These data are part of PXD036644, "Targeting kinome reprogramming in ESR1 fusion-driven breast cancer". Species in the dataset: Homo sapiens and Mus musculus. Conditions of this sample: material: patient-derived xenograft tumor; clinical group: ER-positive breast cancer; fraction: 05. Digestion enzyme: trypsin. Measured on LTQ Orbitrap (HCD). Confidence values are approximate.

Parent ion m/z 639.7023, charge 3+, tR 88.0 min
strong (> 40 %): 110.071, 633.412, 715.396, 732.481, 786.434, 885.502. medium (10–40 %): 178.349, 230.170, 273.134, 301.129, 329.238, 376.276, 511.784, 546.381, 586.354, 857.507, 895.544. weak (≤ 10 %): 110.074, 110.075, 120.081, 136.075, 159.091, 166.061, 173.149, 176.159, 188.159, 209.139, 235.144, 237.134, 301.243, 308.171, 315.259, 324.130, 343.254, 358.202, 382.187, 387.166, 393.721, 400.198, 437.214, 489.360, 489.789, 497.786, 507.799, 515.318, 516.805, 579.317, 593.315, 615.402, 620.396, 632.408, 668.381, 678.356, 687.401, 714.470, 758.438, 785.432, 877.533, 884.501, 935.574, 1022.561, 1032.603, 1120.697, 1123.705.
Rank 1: (tmt)-VWAEAVHYVSGLK(tmt)
Estimated confidence: 99%
Mods: a TMT 6/10/11-plex tag on the N-terminus and a TMT 6/10/11-plex tag on K13; Calculated mass: 1916.0926 Da; Intensity explained: 90%; Cleavages seen: 12 of 12; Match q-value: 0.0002; Residues whose order the peaks leave open: none
Ions assigned: 786.434 [b5]; 885.502 [b6]; 110.071 [Imm-H]; 633.412 [y4]; 715.396 [b4]; 732.481 [y5]; 895.544 [y6]; 230.170 [cleaved tag]; 511.784 [b7^2]; 376.276 [y1]; 546.381 [y3]; 586.354 [b3]; 329.238 [b1]; 273.134 [internal HY-CO]; 857.507 [a6]; 301.129 [internal HY]; 515.318 [b2]; 489.360 [y2]; 758.438 [a5]; 136.075 [Imm-Y]; 1032.603 [y7]; 516.805 [y7^2]; 301.243 [a1]; 593.315 [b8^2]; 687.401 [a4]; 615.402 [y4-H2O]; 400.198 [internal VHY]; 1022.561 [b7]; 877.533 [y6-H2O]; 159.091 [Imm-W]; 237.134 [internal VH]; 308.171 [internal AVH]; 714.470 [y5-H2O]; 209.139 [internal VH-CO]; 437.214 [internal EAVH]; 507.799 [y7-H2O^2]; 387.166 [internal WAE]